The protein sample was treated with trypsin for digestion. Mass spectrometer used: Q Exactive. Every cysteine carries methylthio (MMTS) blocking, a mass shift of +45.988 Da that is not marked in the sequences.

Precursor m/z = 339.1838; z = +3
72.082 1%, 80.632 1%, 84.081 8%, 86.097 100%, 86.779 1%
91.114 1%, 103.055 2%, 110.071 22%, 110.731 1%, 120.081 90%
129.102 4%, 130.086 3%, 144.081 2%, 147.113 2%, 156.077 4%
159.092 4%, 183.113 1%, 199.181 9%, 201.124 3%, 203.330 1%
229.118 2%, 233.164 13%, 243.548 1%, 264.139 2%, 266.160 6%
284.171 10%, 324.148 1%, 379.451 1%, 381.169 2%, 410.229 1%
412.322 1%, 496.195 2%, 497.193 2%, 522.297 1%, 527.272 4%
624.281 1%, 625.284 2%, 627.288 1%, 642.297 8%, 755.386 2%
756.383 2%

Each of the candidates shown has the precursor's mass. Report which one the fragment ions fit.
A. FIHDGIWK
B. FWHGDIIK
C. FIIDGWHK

Choose C, FIIDGWHK. b and y ions with a match: 2 for A, 1 for B and 6 for C.

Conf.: almost certain, 99%
Fragment matches:
imm. K-NH3	84.081
imm. L/I	86.097
imm. H	110.071
imm. F	120.081
y1-H2O	129.102
y1-NH3	130.086
y1	147.113
imm. W	159.092
internal-ID-CO	201.124
internal-ID	229.118
a2	233.164
y4 2+	264.139
y2-H2O	266.160
y2	284.171
internal-GWH	381.169
internal-DGWH	496.195
y4	527.272
y5-H2O	624.281
y5	642.297
y6	755.386